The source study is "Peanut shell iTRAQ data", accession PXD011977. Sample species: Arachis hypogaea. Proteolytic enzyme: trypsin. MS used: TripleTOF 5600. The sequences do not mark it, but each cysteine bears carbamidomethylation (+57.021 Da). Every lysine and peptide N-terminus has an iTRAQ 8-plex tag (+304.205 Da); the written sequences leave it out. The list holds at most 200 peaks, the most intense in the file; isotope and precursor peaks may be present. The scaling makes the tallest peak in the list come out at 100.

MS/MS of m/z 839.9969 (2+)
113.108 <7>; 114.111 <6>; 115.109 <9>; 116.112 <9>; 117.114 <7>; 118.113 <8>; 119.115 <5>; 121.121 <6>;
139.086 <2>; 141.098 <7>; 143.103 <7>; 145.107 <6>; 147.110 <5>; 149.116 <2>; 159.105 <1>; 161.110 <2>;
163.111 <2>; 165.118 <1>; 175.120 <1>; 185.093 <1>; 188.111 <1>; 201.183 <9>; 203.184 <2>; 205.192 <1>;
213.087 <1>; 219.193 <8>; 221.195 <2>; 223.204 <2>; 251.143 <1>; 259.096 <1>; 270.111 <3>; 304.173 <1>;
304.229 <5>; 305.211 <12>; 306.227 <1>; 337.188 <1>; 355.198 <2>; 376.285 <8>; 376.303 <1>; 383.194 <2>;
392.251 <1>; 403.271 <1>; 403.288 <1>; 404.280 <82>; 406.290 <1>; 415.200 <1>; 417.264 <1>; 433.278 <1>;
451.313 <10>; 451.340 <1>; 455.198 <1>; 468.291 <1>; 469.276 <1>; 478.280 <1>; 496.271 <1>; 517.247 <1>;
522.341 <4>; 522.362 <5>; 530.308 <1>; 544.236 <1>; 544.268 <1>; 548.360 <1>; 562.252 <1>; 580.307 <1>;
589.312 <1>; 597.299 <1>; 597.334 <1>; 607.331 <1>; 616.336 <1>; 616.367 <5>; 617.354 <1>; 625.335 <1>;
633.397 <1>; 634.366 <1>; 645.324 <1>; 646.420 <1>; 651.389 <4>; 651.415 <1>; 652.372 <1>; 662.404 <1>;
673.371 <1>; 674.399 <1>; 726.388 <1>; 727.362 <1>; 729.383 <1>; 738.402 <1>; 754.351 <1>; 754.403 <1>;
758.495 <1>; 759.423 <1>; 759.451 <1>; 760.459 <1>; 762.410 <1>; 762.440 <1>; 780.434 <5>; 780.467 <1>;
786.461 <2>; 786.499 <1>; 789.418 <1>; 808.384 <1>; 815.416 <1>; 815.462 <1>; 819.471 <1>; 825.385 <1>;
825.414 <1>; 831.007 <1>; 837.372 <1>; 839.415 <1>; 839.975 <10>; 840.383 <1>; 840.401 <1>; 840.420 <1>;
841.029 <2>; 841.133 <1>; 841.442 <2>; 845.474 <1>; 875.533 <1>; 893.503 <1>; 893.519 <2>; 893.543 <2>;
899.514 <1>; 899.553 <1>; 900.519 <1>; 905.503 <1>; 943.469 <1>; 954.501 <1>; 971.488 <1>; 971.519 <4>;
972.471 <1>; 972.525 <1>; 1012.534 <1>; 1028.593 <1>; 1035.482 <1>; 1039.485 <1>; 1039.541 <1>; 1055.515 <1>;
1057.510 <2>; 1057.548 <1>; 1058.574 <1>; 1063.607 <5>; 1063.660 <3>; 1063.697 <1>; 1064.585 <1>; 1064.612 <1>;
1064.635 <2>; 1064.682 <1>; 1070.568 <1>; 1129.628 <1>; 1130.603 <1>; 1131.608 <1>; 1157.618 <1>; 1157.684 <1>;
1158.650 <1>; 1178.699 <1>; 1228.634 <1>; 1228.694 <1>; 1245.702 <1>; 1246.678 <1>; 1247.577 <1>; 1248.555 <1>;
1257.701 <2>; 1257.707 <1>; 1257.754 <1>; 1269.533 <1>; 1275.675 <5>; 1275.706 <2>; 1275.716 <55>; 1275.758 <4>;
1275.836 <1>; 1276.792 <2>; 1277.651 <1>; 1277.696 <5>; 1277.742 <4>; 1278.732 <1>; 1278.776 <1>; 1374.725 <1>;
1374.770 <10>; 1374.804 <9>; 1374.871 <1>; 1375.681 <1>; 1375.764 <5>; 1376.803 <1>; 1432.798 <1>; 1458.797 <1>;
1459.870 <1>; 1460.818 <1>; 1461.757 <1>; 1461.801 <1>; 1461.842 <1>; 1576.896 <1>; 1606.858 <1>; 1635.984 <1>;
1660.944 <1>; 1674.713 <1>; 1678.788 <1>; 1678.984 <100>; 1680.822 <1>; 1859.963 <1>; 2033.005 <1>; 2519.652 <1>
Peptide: VPDGLLEEAK
Conf.: confident, 99%
Modified residues: only the fixed ones
Molecular formula: C61[13C]14H127N17[15N]2O23
Theoretical neutral mass: 1677.9763 Da
Mass error: +1.8 ppm
Intensity explained: 51%
From protein: Proteasome subunit alpha type (Ahy_B10g106084, A0A444X9P4)
Observed mass: 1677.979 Da
Residues the ladder does not order: P2-D3
Fragment matches:
  113.108 reporter
  114.111 reporter
  115.109 reporter
  116.112 reporter
  117.114 reporter
  118.113 reporter
  119.115 reporter
  121.121 reporter
  305.211 whole tag
  376.285 a1
  383.194 PDGL internal
  404.280 b1
  451.313 y1
  522.362 y2
  616.367 b3
  633.397 y3-H2O
  634.366 y3-NH3
  651.389 y3
  673.371 b4
  762.440 y4-H2O
  780.434 y4
  786.461 b5
  893.519 y5
  899.553 b6
  1028.593 b7
  1063.607 y7
  1157.618 b8
  1228.694 b9
  1257.701 y9-H2O
  1275.706 y9
  1678.984 precursor